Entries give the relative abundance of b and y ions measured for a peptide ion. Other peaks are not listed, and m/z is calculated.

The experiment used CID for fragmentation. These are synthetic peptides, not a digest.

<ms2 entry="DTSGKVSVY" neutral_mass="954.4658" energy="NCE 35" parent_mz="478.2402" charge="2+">
<peakList>
<ion MZ="774.3992" int="100" label="b_8"/>
<ion MZ="739.3985" int="71" label="y_7"/>
<ion MZ="182.0812" int="61" label="y_1"/>
<ion MZ="217.0819" int="26" label="b_2"/>
<ion MZ="652.3665" int="19" label="y_6"/>
<ion MZ="387.7032" int="10" label="b_8++"/>
<ion MZ="420.7267" int="7" label="y_8++"/>
<ion MZ="588.2988" int="7" label="b_6"/>
<ion MZ="675.3308" int="6" label="b_7"/>
<ion MZ="281.1496" int="6" label="y_2"/>
<ion MZ="467.2500" int="5" label="y_4"/>
<ion MZ="361.1354" int="5" label="b_4"/>
<ion MZ="368.1816" int="3" label="y_3"/>
<ion MZ="489.2303" int="3" label="b_5"/>
<ion MZ="595.3450" int="2" label="y_5"/>
<ion MZ="370.2029" int="2" label="y_7++"/>
<ion MZ="304.1139" int="2" label="b_3"/>
<ion MZ="326.6869" int="1" label="y_6++"/>
<ion MZ="338.1690" int="1" label="b_7++"/>
<ion MZ="298.1761" int="1" label="y_5++"/>
<ion MZ="840.4462" int="1" label="y_8"/>
<ion MZ="245.1188" int="1" label="b_5++"/>
</peakList>
</ms2>

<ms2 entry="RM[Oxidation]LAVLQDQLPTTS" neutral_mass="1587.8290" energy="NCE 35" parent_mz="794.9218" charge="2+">
<peakList>
<ion MZ="1184.6456" int="100" label="b_10"/>
<ion MZ="405.1980" int="37" label="y_4"/>
<ion MZ="587.3334" int="18" label="b_5"/>
<ion MZ="1002.5102" int="14" label="y_9"/>
<ion MZ="828.4760" int="11" label="b_7"/>
<ion MZ="700.4174" int="11" label="b_6"/>
<ion MZ="1071.5615" int="10" label="b_9"/>
<ion MZ="742.4005" int="9" label="b_13++"/>
<ion MZ="592.8264" int="7" label="b_10++"/>
<ion MZ="889.4261" int="7" label="y_8"/>
<ion MZ="518.2820" int="6" label="y_5"/>
<ion MZ="943.5030" int="6" label="b_8"/>
<ion MZ="761.3676" int="5" label="y_7"/>
<ion MZ="691.8766" int="4" label="b_12++"/>
<ion MZ="488.2650" int="3" label="b_4"/>
<ion MZ="1101.5786" int="2" label="y_10"/>
<ion MZ="641.3528" int="2" label="b_11++"/>
<ion MZ="646.3406" int="2" label="y_6"/>
<ion MZ="536.2844" int="2" label="b_9++"/>
<ion MZ="1172.6157" int="1" label="y_11"/>
<ion MZ="417.2278" int="1" label="b_3"/>
<ion MZ="1285.6998" int="1" label="y_12"/>
<ion MZ="1382.7461" int="1" label="b_12"/>
<ion MZ="304.1438" int="1" label="b_2"/>
<ion MZ="472.2551" int="1" label="b_8++"/>
<ion MZ="308.1452" int="1" label="y_3"/>
<ion MZ="414.7416" int="1" label="b_7++"/>
<ion MZ="1432.7352" int="1" label="y_13"/>
<ion MZ="1281.6984" int="1" label="b_11"/>
</peakList>
</ms2>

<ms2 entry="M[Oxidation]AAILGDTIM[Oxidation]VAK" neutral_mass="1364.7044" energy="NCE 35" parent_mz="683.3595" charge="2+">
<peakList>
<ion MZ="850.4339" int="100" label="y_8"/>
<ion MZ="963.5179" int="90" label="y_9"/>
<ion MZ="516.2850" int="39" label="b_5"/>
<ion MZ="1076.6021" int="36" label="y_10"/>
<ion MZ="403.2010" int="30" label="b_4"/>
<ion MZ="290.1169" int="20" label="b_3"/>
<ion MZ="219.0798" int="14" label="b_2"/>
<ion MZ="1147.6392" int="12" label="y_11"/>
<ion MZ="793.4124" int="12" label="y_7"/>
<ion MZ="1148.5690" int="10" label="b_11"/>
<ion MZ="1219.6061" int="8" label="b_12"/>
<ion MZ="464.2537" int="7" label="y_4"/>
<ion MZ="573.3065" int="6" label="b_6"/>
<ion MZ="1049.5006" int="5" label="b_10"/>
<ion MZ="902.4652" int="4" label="b_9"/>
<ion MZ="574.3232" int="4" label="y_11++"/>
<ion MZ="577.3378" int="3" label="y_5"/>
<ion MZ="317.2183" int="3" label="y_3"/>
<ion MZ="789.3811" int="2" label="b_8"/>
<ion MZ="218.1499" int="2" label="y_2"/>
<ion MZ="678.3855" int="1" label="y_6"/>
<ion MZ="1218.6763" int="1" label="y_12"/>
<ion MZ="482.2626" int="1" label="y_9++"/>
<ion MZ="397.2098" int="1" label="y_7++"/>
<ion MZ="688.3334" int="1" label="b_7"/>
</peakList>
</ms2>

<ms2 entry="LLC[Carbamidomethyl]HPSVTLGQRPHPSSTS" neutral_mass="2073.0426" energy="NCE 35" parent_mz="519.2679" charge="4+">
<peakList>
<ion MZ="775.8997" int="100" label="y_15++"/>
<ion MZ="654.3268" int="82" label="y_18+++"/>
<ion MZ="478.2144" int="76" label="y_5"/>
<ion MZ="227.1754" int="66" label="b_2"/>
<ion MZ="532.9525" int="51" label="b_14+++"/>
<ion MZ="594.3140" int="43" label="b_16+++"/>
<ion MZ="657.0073" int="39" label="b_18+++"/>
<ion MZ="634.3231" int="38" label="y_12++"/>
<ion MZ="563.2885" int="38" label="y_16+++"/>
<ion MZ="683.8573" int="37" label="y_13++"/>
<ion MZ="727.3734" int="25" label="y_14++"/>
<ion MZ="623.3247" int="24" label="b_17+++"/>
<ion MZ="487.2661" int="23" label="b_13+++"/>
<ion MZ="498.7465" int="19" label="y_9++"/>
<ion MZ="454.9152" int="17" label="b_12+++"/>
<ion MZ="798.9250" int="14" label="b_14++"/>
<ion MZ="387.2061" int="12" label="b_3"/>
<ion MZ="404.2127" int="12" label="b_7++"/>
<ion MZ="583.7993" int="11" label="y_11++"/>
<ion MZ="354.6785" int="11" label="b_6++"/>
<ion MZ="844.4291" int="10" label="y_16++"/>
<ion MZ="712.3260" int="10" label="y_7"/>
<ion MZ="485.2513" int="9" label="y_14+++"/>
<ion MZ="456.2406" int="9" label="y_13+++"/>
<ion MZ="207.0975" int="8" label="y_2"/>
<ion MZ="527.2573" int="8" label="y_10++"/>
<ion MZ="524.2650" int="8" label="b_4"/>
<ion MZ="615.2733" int="8" label="y_6"/>
<ion MZ="423.2178" int="7" label="y_12+++"/>
<ion MZ="434.7172" int="6" label="y_8++"/>
<ion MZ="389.5353" int="5" label="y_11+++"/>
<ion MZ="730.3956" int="5" label="b_13++"/>
<ion MZ="621.3177" int="4" label="b_5"/>
<ion MZ="807.4182" int="4" label="b_7"/>
<ion MZ="908.4658" int="3" label="b_8"/>
<ion MZ="262.6361" int="3" label="b_4++"/>
<ion MZ="294.1296" int="3" label="y_3"/>
<ion MZ="681.8692" int="3" label="b_12++"/>
<ion MZ="708.3497" int="2" label="b_6"/>
<ion MZ="308.1403" int="2" label="y_6++"/>
<ion MZ="290.1472" int="2" label="y_8+++"/>
<ion MZ="847.4514" int="1" label="b_15++"/>
<ion MZ="603.8186" int="1" label="b_11++"/>
<ion MZ="351.8406" int="1" label="y_10+++"/>
<ion MZ="1053.5072" int="1" label="y_10"/>
<ion MZ="1021.5499" int="1" label="b_9"/>
<ion MZ="868.4272" int="1" label="y_8"/>
<ion MZ="311.1625" int="1" label="b_5++"/>
<ion MZ="924.4445" int="1" label="y_17++"/>
</peakList>
</ms2>

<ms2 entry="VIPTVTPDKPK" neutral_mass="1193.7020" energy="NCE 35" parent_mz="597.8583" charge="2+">
<peakList>
<ion MZ="491.7820" int="100" label="y_9++"/>
<ion MZ="982.5568" int="12" label="y_9"/>
<ion MZ="685.3879" int="4" label="y_6"/>
<ion MZ="584.3402" int="3" label="y_5"/>
<ion MZ="372.2605" int="3" label="y_3"/>
<ion MZ="476.2791" int="2" label="b_9++"/>
<ion MZ="611.3763" int="2" label="b_6"/>
<ion MZ="213.1598" int="2" label="b_2"/>
<ion MZ="784.4564" int="2" label="y_7"/>
<ion MZ="951.5510" int="2" label="b_9"/>
<ion MZ="510.3286" int="2" label="b_5"/>
<ion MZ="885.5040" int="1" label="y_8"/>
<ion MZ="244.1656" int="1" label="y_2"/>
<ion MZ="548.3240" int="1" label="y_10++"/>
<ion MZ="823.4560" int="1" label="b_8"/>
<ion MZ="411.2602" int="1" label="b_4"/>
<ion MZ="487.2875" int="1" label="y_4"/>
<ion MZ="524.8055" int="1" label="b_10++"/>
<ion MZ="443.2556" int="1" label="y_8++"/>
<ion MZ="1048.6038" int="1" label="b_10"/>
<ion MZ="343.1976" int="1" label="y_6++"/>
<ion MZ="310.2125" int="1" label="b_3"/>
<ion MZ="708.4291" int="1" label="b_7"/>
<ion MZ="292.6738" int="1" label="y_5++"/>
</peakList>
</ms2>

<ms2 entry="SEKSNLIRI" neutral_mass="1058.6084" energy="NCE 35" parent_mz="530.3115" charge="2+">
<peakList>
<ion MZ="422.2742" int="100" label="y_7++"/>
<ion MZ="715.4461" int="82" label="y_6"/>
<ion MZ="464.7642" int="44" label="b_8++"/>
<ion MZ="628.4141" int="23" label="y_5"/>
<ion MZ="843.5411" int="16" label="y_7"/>
<ion MZ="288.2030" int="15" label="y_2"/>
<ion MZ="401.2871" int="14" label="y_3"/>
<ion MZ="514.3712" int="9" label="y_4"/>
<ion MZ="432.2089" int="8" label="b_4"/>
<ion MZ="772.4199" int="7" label="b_7"/>
<ion MZ="217.0819" int="6" label="b_2"/>
<ion MZ="486.7955" int="6" label="y_8++"/>
<ion MZ="345.1768" int="5" label="b_3"/>
<ion MZ="659.3359" int="4" label="b_6"/>
<ion MZ="546.2518" int="1" label="b_5"/>
<ion MZ="386.7136" int="1" label="b_7++"/>
<ion MZ="928.5211" int="1" label="b_8"/>
<ion MZ="330.1716" int="1" label="b_6++"/>
<ion MZ="972.5837" int="1" label="y_8"/>
<ion MZ="358.2267" int="1" label="y_6++"/>
</peakList>
</ms2>